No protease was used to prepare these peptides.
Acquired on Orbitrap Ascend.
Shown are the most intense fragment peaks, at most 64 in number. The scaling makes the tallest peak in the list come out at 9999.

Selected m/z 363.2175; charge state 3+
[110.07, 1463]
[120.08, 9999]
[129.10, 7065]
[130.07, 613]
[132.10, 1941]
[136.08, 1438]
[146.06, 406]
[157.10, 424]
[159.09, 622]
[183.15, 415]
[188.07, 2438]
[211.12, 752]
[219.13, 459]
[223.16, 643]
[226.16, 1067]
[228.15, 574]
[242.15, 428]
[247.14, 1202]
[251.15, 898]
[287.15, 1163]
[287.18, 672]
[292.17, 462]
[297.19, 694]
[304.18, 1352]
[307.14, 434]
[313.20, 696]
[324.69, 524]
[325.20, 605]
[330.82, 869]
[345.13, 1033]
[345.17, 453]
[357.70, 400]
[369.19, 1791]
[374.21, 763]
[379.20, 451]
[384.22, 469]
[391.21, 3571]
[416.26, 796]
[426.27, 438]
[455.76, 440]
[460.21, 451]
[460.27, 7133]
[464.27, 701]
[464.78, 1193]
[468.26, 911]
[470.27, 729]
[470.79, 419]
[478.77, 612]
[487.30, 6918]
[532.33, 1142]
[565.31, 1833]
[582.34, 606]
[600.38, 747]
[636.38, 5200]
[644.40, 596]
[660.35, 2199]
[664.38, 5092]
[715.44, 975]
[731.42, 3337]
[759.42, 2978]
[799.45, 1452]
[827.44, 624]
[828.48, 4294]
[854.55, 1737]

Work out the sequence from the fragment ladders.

For the precursor at m/z 363.2175 in charge state 3+, the neutral mass is 1086.631 Da.

Series: y; read from: C-terminus; start: water plus a proton (19.018):
y1 132.10: +113.08 = L/I
y3 416.26: +284.16 = tentatively Q + R, order unknown
y4 487.30: +71.04 = A
y5 600.38: +113.08 = L/I
MH+ - last y ion: 487.26 = unidentified residues

Take a proton (1.007) as the start and read the b series from the N-terminus:
b2 304.18: +303.17 = tentatively F + R, order unknown
b3 391.21: +87.03 = S
b? 828.48: +437.27 = unidentified residues
From the last b ion to the whole peptide (MH+ - H2O): 241.15 = tentatively L/I + Q, order unknown

From b 391.21, y 600.38 and the neutral mass: 97.06 = P
From b 828.48, y 416.26 and the neutral mass: 156.09 = R
From b 828.48, y 132.10 and the neutral mass: 128.07 = Q

Sequence with mass gaps: <gap 303.17>SPLARQL. Leu and Ile weigh the same, so both are written L.

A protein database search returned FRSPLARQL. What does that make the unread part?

The gap of 303.17 is FR, calculated 303.170.
Peptide mass: 1086.630 Da (calculated).

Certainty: 99%
Fragment assignments: 132.10 y1, 416.26 y3, 487.30 y4, 600.38 y5, 304.18 b2, 391.21 b3, 828.48 b7, 478.77 b8²⁺, 242.15 y2-H2O, 470.27 y4-NH3, 384.22 y7-NH3²⁺, 287.15 b2-NH3, 120.08 F immonium